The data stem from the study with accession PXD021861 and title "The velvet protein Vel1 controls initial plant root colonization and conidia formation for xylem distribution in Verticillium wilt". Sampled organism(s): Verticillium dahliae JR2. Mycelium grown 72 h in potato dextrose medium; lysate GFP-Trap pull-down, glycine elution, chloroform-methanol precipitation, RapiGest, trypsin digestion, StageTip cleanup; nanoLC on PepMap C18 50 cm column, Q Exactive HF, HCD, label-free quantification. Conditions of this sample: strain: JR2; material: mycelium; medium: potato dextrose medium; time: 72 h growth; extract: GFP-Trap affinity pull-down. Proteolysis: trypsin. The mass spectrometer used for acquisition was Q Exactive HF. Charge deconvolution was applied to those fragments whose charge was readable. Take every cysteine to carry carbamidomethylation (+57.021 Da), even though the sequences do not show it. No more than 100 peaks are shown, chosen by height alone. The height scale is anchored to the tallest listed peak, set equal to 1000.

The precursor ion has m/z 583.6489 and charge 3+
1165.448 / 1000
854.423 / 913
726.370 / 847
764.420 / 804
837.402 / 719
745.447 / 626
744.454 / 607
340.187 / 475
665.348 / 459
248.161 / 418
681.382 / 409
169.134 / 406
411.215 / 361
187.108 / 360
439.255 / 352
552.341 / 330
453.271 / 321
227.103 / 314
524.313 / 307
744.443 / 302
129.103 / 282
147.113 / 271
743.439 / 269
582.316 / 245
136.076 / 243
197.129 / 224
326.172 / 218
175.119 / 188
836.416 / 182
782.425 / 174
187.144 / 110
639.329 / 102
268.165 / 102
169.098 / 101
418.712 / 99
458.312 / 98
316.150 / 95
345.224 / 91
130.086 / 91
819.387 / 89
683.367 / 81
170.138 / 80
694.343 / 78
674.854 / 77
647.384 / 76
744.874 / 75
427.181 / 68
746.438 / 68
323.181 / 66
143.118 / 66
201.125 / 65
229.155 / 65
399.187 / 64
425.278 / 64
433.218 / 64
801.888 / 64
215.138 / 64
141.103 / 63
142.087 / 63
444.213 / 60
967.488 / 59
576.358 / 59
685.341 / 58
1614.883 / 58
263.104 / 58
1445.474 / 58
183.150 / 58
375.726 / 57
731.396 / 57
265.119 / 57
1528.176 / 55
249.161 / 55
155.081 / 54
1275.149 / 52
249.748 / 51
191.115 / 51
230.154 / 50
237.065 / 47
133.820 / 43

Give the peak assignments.
854.423 is y7; 726.370 is y6; 764.420 is b7-H2O; 837.402 is y7-NH3; 340.187 is int PEL; 248.161 is y2; 681.382 is b6; 169.134 is a2; 439.255 is b4; 552.341 is b5; 453.271 is int PELL; 227.103 is int PE; 524.313 is y4; 129.103 is y1-H2O; 147.113 is y1; 582.316 is int PELLE; 136.076 is Imm-Y; 197.129 is b2; 326.172 is b3; 836.416 is y7-H2O; 782.425 is b7; 187.144 is int TI-CO; 639.329 is y5; 418.712 is y7-H2O²⁺; 316.150 is int SDL; 130.086 is y1-NH3; 683.367 is int PELLET; 170.138 is a2 isotope; 215.138 is int TI; 444.213 is int IQSD; 265.119 is int YT; 230.154 is y2-H2O

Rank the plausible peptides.
VPELLETIQSDLYTK
Posterior probability: 99%